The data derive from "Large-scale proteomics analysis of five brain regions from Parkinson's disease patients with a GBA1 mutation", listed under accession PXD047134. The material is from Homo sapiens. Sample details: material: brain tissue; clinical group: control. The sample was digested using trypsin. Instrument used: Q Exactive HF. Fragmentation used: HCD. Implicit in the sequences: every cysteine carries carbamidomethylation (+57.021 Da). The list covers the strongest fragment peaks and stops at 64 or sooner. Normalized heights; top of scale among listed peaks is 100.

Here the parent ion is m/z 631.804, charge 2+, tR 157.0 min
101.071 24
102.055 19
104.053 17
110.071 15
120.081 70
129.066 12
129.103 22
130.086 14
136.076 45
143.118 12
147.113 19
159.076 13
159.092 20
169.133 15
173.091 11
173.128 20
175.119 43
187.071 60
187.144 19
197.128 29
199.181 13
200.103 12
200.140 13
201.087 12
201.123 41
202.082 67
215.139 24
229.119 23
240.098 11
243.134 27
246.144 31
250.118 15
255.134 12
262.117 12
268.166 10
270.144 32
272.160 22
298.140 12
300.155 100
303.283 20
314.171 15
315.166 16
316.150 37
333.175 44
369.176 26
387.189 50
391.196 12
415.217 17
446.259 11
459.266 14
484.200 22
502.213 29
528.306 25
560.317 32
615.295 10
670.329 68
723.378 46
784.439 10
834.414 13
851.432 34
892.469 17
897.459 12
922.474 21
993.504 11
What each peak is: y1 175.119, y5 670.329, y7 897.459, imm M 104.053, imm F 120.081, imm W 159.092
Proposed peptide: MSFNLPWPDR
Match confidence: 90%
Modifications: none
Chemical formula: C58H83N15O15S
Theoretical neutral mass: 1261.5914 Da
Explained intensity: 14%
Cleavages seen: 3 of 9
From protein: TBC1 domain family member 23 (TBC1D23, Q9NUY8)
Organism: Homo sapiens
Measured neutral mass: 1261.593 Da